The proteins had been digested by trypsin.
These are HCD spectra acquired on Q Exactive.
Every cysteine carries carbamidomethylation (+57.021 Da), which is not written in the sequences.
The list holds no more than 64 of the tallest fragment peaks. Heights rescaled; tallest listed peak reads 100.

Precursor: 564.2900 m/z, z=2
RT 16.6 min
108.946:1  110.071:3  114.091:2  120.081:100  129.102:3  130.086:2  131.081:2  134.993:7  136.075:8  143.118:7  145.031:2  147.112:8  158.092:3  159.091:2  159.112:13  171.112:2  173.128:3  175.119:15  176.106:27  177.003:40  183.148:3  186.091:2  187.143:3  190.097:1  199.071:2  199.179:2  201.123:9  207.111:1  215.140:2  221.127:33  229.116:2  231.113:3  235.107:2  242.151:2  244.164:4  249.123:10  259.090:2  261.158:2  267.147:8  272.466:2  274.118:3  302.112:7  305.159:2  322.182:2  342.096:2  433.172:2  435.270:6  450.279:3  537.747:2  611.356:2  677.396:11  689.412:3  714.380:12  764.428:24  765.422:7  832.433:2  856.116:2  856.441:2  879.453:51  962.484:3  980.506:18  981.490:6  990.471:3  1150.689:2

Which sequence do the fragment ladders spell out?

The precursor at m/z 564.2900, charge 2+, has a neutral mass of 1126.565 Da.

y-ion series, C-terminus onward, starting at 19.018 (water plus a proton):
y1 175.119: +156.101 = R
y2 322.182: +147.063 = F
y3 435.270: +113.088 = L/I
y5 677.396: +242.126 = a gap that fits E + L/I, or K + N (order open)
y6 764.428: +87.032 = S
y7 879.453: +115.025 = D
y8 980.506: +101.053 = T
Delta (MH+ - last y): 147.07 = F

From these steps alone: FTDS<gap 242.126>LFR. Leu and Ile weigh the same, so both are written L.

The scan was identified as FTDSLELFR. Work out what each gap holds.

242.126 = LE (calculated 242.127)
Whole peptide: calculated 1126.566 Da, measured 1126.565.

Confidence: 0.99
Annotation: 120.081 immonium F, 158.092 y1-NH3, 173.128 internal SL-CO, 175.119 y1, 201.123 internal SL, 221.127 a2, 231.113 b2-H2O, 249.123 b2, 261.158 internal LF, 305.159 y2-NH3, 322.182 y2, 433.172 b4-H2O, 435.270 y3, 677.396 y5, 764.428 y6, 879.453 y7, 962.484 y8-H2O, 980.506 y8